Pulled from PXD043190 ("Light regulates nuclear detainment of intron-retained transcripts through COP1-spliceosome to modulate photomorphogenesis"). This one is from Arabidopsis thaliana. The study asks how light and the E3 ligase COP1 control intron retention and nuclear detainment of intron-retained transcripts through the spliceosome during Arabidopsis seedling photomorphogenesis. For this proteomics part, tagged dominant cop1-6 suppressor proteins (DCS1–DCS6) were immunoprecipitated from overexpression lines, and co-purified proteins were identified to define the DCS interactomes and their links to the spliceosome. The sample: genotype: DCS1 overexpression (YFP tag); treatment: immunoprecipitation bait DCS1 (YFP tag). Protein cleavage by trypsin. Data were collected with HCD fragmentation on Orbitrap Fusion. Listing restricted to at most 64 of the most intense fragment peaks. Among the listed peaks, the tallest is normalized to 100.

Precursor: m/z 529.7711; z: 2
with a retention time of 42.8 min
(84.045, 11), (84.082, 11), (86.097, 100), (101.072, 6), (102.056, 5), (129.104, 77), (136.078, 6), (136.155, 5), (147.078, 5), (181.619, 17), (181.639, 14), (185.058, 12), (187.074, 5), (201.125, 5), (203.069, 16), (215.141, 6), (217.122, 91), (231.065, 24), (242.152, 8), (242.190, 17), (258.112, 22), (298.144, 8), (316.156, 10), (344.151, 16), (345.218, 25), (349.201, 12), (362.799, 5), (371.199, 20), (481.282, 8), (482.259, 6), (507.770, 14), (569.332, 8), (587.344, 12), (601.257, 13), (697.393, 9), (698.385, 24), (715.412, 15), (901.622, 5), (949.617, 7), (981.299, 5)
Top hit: DDIQELKPT
Confidence in the match: 0.99
Modified residues: none; Formula: C45H75N11O18; Monoisotopic mass: 1057.5292 Da; Precursor error: -1.4 ppm; Share of listed intensity explained: 68%; Backbone bonds with an ion: 6 of 8; Measured neutral mass: 1057.528 Da
Labelled peaks: 217.122 is y2, 345.218 is y3, 587.344 is y5, 715.412 is y6, 231.065 is b2, 344.151 is b3, 601.257 is b5, 102.056 is y1-H2O, 697.393 is y6-H2O, 698.385 is y6-NH3, 349.201 is y6-H2O^2, 203.069 is a2, 316.156 is a3, 242.152 is int(IQ), 242.190 is int(LK), 258.112 is int(QE), 371.199 is int(IQE), 84.045 is imm E-H2O, 84.082 is imm K-NH3, 86.097 is imm L/I, 101.072 is imm Q